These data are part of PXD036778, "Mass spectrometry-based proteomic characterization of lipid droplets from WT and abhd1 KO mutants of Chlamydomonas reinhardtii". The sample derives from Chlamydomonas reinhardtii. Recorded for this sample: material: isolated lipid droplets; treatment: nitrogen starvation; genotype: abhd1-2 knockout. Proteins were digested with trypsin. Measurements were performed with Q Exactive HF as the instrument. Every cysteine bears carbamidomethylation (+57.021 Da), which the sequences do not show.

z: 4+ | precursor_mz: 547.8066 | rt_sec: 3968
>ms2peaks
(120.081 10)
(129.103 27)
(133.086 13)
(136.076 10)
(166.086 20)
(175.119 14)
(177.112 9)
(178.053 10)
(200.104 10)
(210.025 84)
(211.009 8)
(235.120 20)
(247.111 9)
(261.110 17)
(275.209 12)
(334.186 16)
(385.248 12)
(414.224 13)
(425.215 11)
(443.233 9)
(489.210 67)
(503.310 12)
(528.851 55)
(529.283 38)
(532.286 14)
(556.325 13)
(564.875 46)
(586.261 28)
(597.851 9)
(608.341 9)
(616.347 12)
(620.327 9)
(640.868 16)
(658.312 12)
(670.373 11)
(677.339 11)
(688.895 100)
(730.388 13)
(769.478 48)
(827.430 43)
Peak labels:
275.209	y2
688.895	y12 2+
247.111	b2
489.210	b4
586.261	b5
129.103	y1-H2O
425.215	b4-CH4SO
120.081	imm. F
Match: VM[Oxidation]NQPLLPHSHAQFLALKK (0.90)
PTMs: oxidation on M2
Calculated monoisotopic mass: 2187.1987 Da
Precursor mass error: -0.6 ppm
Intensity explained: 29%
Backbone bonds with an ion: 5 of 18
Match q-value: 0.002
From protein: Phospholipid/glycerol acyltransferase domain-containing protein (CHLRE_05g248150v5, A0A2K3DS05)
Residues the ladder does not order: V1-M2, N3-Q4, P8-L17